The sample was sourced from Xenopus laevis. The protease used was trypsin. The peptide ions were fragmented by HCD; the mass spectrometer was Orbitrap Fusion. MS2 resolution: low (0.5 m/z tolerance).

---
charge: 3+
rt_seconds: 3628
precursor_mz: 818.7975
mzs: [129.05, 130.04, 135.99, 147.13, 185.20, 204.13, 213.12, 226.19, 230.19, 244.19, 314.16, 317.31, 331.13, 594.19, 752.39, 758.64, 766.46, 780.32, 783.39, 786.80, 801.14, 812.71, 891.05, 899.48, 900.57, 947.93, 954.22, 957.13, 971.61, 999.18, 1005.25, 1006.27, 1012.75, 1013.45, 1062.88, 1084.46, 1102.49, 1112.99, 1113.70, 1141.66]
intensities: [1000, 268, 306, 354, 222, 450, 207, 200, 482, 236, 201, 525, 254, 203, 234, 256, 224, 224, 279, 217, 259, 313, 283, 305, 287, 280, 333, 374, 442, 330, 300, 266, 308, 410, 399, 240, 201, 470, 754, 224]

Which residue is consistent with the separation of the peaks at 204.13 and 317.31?
They sit 113.18 apart, and that matches leucine or isoleucine (L/I) (residue mass 113.08).

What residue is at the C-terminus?
K, lysine.

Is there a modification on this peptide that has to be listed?
No.

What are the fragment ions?
147.13 is y1 | 204.13 is y2 | 317.31 is y3 | 971.61 is y9 | 1062.88 is y20++ | 1112.99 is y21++ | 230.19 is b2 | 331.13 is b3 | 244.19 is b5++ | 129.05 is y1-H2O | 213.12 is b2-NH3 | 314.16 is b3-NH3 | 891.05 is b17-H2O++ | 1013.45 is y19++ or b19++ | 812.71 is precursor-H2O+++

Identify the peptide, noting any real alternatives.
TQTVGDRLKEAGNINNSLLILGK
ID confidence: 99%